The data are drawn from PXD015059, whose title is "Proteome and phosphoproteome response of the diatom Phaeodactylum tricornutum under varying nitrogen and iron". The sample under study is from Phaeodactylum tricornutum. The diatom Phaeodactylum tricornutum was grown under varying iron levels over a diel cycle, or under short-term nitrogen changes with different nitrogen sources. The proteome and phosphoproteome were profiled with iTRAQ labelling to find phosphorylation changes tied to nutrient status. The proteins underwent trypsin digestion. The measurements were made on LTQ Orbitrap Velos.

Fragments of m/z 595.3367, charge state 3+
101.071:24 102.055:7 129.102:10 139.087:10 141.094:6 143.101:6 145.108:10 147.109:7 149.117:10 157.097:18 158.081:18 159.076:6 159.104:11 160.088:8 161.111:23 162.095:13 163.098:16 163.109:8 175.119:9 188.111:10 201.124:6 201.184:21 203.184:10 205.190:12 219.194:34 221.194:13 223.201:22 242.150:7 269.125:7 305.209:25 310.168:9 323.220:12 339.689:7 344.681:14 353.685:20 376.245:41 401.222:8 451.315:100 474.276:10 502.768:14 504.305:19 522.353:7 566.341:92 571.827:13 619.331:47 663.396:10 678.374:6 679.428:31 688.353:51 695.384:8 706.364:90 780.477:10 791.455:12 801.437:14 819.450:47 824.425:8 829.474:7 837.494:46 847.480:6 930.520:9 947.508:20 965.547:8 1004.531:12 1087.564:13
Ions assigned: y1 at 451.315, y2 at 566.341, b4 at 706.364, b4-H2O at 688.353, b3 at 619.331, b5 at 819.450, y5 at 837.494, b1 at 376.245, y3 at 679.428, tag ion at 305.209, imm(Q) at 101.071, b6 at 947.508, b2 at 504.305, b5-H2O at 801.437, b8-H2O at 1087.564, a5 at 791.455, b7 at 1004.531, y4 at 780.477, y6-H2O(2+) at 474.276, y6 at 965.547, LQ internal at 242.150, SL internal at 201.124, GT internal at 159.076
Rank 1: [iTRAQ8plex]-AQDSLQGTLDK[iTRAQ8plex] (prob. 0.99)
Modifications: an iTRAQ 8-plex tag on the N-terminus and an iTRAQ 8-plex tag on K11
Calculated monoisotopic mass: 1782.9937 Da
Mass error: -3.0 ppm
Bond coverage: 10 of 10
Measured neutral mass: 1782.988 Da